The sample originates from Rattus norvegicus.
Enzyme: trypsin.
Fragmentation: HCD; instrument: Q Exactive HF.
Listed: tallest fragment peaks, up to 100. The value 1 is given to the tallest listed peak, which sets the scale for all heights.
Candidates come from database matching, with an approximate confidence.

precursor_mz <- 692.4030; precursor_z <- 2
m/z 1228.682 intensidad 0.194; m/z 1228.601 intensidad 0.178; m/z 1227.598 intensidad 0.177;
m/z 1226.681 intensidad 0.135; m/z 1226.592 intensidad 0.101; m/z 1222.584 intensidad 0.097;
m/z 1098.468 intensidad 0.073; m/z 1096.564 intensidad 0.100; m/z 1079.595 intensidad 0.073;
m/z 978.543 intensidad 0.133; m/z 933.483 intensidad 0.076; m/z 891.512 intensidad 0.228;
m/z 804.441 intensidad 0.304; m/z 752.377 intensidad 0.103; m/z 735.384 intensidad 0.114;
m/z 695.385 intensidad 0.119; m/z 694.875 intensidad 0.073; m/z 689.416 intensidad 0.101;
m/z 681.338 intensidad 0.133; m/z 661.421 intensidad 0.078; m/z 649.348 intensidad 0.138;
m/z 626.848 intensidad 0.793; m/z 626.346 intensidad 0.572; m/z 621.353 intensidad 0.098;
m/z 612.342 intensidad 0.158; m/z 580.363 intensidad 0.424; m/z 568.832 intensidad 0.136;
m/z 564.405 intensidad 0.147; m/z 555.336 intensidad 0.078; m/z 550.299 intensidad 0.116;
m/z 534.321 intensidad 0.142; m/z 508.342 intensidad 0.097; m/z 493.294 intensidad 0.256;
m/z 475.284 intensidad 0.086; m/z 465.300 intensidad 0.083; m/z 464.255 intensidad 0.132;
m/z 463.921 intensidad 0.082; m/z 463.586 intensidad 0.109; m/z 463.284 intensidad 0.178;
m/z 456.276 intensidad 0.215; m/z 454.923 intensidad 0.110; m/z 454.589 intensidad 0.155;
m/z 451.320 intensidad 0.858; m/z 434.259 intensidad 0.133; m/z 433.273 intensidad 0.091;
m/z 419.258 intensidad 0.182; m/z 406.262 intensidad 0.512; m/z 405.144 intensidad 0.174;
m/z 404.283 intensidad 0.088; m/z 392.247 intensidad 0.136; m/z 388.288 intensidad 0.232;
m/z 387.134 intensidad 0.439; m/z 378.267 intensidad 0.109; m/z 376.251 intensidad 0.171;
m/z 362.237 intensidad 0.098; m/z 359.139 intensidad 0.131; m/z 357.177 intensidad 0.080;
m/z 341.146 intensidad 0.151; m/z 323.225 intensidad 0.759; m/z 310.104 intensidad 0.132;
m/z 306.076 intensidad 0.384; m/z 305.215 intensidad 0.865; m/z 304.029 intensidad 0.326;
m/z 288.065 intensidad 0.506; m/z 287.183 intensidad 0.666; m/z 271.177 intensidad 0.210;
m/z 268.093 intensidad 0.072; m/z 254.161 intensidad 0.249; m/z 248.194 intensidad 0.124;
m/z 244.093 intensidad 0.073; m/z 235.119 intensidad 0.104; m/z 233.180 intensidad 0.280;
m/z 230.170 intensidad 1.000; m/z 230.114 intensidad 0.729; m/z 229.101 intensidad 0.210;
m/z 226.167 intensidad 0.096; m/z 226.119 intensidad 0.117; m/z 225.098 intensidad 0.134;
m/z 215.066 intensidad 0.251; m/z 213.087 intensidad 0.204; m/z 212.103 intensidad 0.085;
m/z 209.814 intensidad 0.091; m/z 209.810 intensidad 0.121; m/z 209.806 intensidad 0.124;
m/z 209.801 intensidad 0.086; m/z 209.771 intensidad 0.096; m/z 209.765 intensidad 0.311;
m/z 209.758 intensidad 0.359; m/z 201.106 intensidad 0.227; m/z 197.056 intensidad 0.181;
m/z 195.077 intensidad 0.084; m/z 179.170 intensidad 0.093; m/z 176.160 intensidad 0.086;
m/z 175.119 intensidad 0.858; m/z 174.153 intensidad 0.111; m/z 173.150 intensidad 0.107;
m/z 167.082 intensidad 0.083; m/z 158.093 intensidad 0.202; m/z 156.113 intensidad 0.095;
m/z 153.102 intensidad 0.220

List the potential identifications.
(+304.21)-TSPVDEK(+304.21), good

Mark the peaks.
* 305.215 = whole tag
* 378.267 = a1
* 406.262 = b1
* 451.320 = y1
* 465.300 = a2
* 475.284 = b2-18
* 493.294 = b2
* 580.363 = y2
* 661.421 = a4
* 689.416 = b4
* 695.385 = y3
* 804.441 = b5
* 891.512 = y5
* 933.483 = b6
* 978.543 = y6

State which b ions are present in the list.
b1, b2, b4, b5 and b6.

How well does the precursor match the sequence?
The calculated m/z equals 692.4024; accordingly, the error equals +0.9 ppm.

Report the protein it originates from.
Angiotensinogen (Agt, P01015), residues 67 to 73.